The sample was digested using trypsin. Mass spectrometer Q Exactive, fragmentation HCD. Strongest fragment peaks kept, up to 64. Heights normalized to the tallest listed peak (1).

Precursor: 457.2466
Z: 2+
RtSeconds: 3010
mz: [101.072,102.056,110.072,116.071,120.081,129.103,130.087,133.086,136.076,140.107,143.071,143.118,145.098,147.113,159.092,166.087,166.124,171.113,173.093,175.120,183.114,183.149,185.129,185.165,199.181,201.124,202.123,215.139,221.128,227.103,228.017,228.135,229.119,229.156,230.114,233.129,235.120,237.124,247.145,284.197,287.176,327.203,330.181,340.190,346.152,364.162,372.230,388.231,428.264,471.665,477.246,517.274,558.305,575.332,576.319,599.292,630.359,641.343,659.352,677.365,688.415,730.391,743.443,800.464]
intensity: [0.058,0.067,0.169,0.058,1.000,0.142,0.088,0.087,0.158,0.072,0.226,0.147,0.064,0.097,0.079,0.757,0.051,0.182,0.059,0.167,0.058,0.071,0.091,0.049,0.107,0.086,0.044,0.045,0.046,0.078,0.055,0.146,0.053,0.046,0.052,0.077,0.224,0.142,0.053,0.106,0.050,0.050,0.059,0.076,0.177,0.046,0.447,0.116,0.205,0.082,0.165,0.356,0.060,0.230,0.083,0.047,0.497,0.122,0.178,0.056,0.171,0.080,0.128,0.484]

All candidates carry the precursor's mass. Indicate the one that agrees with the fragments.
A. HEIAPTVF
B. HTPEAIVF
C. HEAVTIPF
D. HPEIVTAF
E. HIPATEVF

D
Matched b and y ions stand at 1 for A, 1 for B, 1 for C, 7 for D and 1 for E.

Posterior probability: 99%
Identified fragments:
120.081 → imm(F)
166.087 → y1
235.120 → b2
659.352 → b6-H2O
346.152 → b3-H2O
110.072 → imm(H)
477.246 → b4
237.124 → y2
576.319 → b5
730.391 → b7-H2O
340.190 → internal PEI
102.056 → imm(E)
558.305 → b5-H2O
330.181 → b6-H2O(2+)
677.365 → b6
364.162 → b3